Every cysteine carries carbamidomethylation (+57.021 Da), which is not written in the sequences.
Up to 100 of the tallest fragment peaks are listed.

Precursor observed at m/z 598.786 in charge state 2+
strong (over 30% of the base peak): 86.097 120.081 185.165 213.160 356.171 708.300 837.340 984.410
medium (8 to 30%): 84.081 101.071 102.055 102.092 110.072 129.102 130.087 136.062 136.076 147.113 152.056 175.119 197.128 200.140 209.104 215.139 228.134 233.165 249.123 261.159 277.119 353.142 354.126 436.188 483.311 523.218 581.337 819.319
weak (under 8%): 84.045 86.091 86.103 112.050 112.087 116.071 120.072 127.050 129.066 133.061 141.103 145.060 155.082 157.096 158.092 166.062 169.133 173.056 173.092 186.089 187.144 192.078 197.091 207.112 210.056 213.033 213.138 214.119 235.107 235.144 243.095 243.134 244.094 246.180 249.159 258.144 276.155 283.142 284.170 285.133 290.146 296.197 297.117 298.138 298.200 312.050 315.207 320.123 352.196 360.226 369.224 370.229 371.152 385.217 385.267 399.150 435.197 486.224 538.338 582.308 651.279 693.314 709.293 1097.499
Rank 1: VLFEGQSCEK [99%]
Mods: only the fixed ones
Calculated monoisotopic mass: 1195.5543 Da
Intensity explained: 57%
Cleavages seen: 9 of 9
From protein: Phosphotransferase (hxk-3, Q9N4A5)
Protein's organism: Caenorhabditis elegans
Neutral mass: 1195.557 Da
Annotated peaks: a2+ at 185.165 | Imm-F at 120.081 | Imm-L/I at 86.097 | y8+ at 984.410 | b2+ at 213.160 | y6+ at 708.300 | y7+ at 837.340 | y4+ at 523.218 | y1-H2O+ at 129.102 | int(FE-CO) at 249.123 | y1+ at 147.113 | int(LF-CO) at 233.165 | y3+ at 436.188 | int(FE) at 277.119 | Imm-K-NH3 at 84.081 | y1-NH3+ at 130.087 | int(LF) at 261.159 | Imm-Q at 101.071 | Imm-E at 102.055 | y9+ at 1097.499 | y2-H2O+ at 258.144 | int(GQ) at 186.089 | y2+ at 276.155 | int(GQ-CO) at 158.092 | Imm-E-H2O at 84.045 | b3+ at 360.226 | y5+ at 651.279

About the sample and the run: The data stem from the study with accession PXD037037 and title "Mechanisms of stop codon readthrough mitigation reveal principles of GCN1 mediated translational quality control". Species listed for the study: Caenorhabditis elegans and Homo sapiens. Proteins were cut into peptides with trypsin. The mass spectrometer used was Q Exactive HF, with HCD as the fragmentation method.